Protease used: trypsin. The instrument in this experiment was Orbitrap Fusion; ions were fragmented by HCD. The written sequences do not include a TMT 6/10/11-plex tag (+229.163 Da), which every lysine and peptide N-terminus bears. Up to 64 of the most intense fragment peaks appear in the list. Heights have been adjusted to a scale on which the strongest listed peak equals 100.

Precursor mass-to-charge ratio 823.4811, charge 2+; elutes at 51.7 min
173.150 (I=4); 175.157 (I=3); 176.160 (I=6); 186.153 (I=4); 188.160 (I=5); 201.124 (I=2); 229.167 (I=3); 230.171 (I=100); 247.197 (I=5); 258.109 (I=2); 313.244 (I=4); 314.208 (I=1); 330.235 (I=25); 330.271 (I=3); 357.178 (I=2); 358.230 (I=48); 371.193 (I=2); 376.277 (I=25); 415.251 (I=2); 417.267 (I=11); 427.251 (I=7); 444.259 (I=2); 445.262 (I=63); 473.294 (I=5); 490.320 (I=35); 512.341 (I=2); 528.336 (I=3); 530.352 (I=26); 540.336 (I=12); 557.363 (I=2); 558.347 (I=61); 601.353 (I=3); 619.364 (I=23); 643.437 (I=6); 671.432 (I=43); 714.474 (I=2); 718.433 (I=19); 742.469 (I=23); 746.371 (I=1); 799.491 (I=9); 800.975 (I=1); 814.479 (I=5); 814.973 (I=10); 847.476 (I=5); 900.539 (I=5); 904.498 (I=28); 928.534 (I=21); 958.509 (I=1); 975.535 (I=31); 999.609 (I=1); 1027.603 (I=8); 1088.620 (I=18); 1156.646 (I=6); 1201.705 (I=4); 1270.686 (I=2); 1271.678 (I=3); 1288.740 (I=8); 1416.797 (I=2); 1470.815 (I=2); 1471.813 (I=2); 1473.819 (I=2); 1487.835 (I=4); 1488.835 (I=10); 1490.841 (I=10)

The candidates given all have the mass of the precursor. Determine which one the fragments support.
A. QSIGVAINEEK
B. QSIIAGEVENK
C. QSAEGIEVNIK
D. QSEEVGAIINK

Select B (QSIIAGEVENK).

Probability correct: 99%
Peak assignments: SI internal (201.124) | whole tag (230.171) | AGE internal (258.109) | SII internal (314.208) | a1 (330.235) | AGEV internal (357.178) | b1 (358.230) | IAGE internal (371.193) | y1 (376.277) | a2 (417.267) | b2-H2O (427.251) | b2 (445.262) | y2-NH3 (473.294) | y2 (490.320) | a3 (530.352) | b3-H2O (540.336) | b3 (558.347) | y9++ (601.353) | y3 (619.364) | a4 (643.437) | b4 (671.432) | a5 (714.474) | y4 (718.433) | b5 (742.469) | b6 (799.491) | parent-H2O++ (814.479) | parent-NH3++ (814.973) | y5 (847.476) | a7 (900.539) | y6 (904.498) | b7 (928.534) | y7-NH3 (958.509) | y7 (975.535) | a8 (999.609) | b8 (1027.603) | y8 (1088.620) | b9 (1156.646) | y9 (1201.705) | b10 (1270.686) | y10 (1288.740)